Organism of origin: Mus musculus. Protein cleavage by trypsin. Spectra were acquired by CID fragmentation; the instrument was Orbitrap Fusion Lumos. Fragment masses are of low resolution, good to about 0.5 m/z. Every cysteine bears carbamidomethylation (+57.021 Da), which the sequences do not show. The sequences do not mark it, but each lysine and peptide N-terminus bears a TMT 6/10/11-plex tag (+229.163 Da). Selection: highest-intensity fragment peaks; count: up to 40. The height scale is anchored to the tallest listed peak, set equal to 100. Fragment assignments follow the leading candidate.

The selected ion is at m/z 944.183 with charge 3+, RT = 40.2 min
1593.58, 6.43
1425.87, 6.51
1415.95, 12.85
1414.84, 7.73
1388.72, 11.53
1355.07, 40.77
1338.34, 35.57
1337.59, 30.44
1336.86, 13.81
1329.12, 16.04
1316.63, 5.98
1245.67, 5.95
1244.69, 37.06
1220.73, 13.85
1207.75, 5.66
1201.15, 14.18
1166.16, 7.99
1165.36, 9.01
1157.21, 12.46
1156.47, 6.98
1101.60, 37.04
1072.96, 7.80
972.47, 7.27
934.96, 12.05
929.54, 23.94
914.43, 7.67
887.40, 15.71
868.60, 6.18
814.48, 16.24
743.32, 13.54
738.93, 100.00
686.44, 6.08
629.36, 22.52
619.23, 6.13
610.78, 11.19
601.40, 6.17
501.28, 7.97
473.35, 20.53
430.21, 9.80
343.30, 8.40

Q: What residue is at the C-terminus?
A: Arginine, i.e. R.

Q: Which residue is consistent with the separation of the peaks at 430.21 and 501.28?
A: The match is alanine (A): gap 71.07, residue mass 71.04.

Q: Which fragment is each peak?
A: 738.93 y14 2+ | 1244.69 y25 2+ | 1101.60 y22 2+ | 1337.59 b12-NH3 | 629.36 b4 | 473.35 a3 | 814.48 b7 | 1329.12 b25 2+ | 887.40 y8 | 1201.15 y24 2+ | 1220.73 y11-NH3 | 1336.86 b12-H2O | 743.32 b6 | 1388.72 y13-NH3 | 430.21 b2 | 1165.36 y23 2+ | 343.30 b1 | 501.28 b3 | 1072.96 y21 2+ | 914.43 a8 | 972.47 b18 2+ | 1156.47 y23-H2O 2+ | 1425.87 b13 | 1593.58 b15 | 619.23 y11 2+ | 686.44 b5 | 1207.75 b11-H2O

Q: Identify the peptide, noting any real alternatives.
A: LSAQGGAQPSVEAPAPPRPTATQLTR
Conf.: 99%

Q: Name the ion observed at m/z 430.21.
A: Peak m/z 430.21 -> b2: the first 2 residues (LS), charge 1+.

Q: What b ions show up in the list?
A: b1, b2, b3, b4, b5, b6, b7, b13, b15, b18 and b25.

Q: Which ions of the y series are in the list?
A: y8, y11, y14, y21, y22, y23, y24 and y25.